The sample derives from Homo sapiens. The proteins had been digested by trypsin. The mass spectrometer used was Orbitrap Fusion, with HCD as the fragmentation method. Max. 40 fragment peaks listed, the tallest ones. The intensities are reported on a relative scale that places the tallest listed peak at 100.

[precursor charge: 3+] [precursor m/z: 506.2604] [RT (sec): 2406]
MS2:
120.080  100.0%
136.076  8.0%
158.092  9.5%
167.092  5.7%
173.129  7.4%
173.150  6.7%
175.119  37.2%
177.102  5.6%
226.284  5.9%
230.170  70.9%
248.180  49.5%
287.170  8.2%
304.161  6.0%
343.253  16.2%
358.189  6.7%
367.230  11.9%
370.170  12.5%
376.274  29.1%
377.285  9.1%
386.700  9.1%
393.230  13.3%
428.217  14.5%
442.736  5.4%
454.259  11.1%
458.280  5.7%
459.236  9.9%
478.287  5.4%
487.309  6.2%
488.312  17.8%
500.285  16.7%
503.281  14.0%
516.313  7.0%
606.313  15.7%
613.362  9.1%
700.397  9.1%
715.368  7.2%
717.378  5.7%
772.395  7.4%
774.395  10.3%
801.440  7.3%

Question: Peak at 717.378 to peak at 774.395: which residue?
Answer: Between the peaks lies a gap of 57.017, matching glycine (G), for which the residue mass is 57.021.

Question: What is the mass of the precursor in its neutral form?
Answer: Evaluating 3 × (m/z − 1.00728) gives 1515.759 Da.

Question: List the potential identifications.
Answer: [TMT6plex]-LC[Carbamidomethyl]VN[Deamidated]GHFFHR
Match confidence: 0.98

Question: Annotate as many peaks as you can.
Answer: Imm-F (120.080), y1-NH3 (158.092), y1 (175.119), cleaved tag (230.170), b1 (343.253), b2 (503.281), y4 (606.313), b4 (717.378), b5 (774.395)

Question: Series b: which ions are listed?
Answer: b1, b2, b4 and b5.

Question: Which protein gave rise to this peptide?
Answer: [F-actin]-monooxygenase MICAL1 (MICAL1, Q8TDZ2), residues 710 to 719.